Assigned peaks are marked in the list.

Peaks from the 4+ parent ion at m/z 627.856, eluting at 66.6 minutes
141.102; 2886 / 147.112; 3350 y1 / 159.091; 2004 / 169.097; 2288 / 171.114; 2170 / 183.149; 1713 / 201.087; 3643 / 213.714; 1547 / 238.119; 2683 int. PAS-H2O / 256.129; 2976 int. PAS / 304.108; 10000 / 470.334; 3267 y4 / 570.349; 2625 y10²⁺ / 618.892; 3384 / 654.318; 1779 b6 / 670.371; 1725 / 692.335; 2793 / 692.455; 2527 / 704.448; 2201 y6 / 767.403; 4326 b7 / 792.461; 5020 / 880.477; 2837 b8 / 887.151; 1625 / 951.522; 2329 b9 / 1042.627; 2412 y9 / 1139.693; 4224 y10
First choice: TSSIHQLIAPASYPPIQPHPLIK [fairly high]
Modified residues: none | Calculated mass: 2507.3900 Da | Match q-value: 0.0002 | Source protein: Polyhomeotic homolog 3 (PHC3, E1BBZ3) | Location: 297-319 | Order taken from the database: T1-Q6, P10-Y13, P15-Q17, P18-H19, P20-I22

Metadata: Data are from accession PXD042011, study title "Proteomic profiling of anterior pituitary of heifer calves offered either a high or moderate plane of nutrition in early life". The sample was obtained from Bos taurus. Sample details: material: anterior pituitary; time: 21 weeks of age. Proteolysis was carried out with trypsin. Fragmentation: HCD; instrument: Q Exactive HF.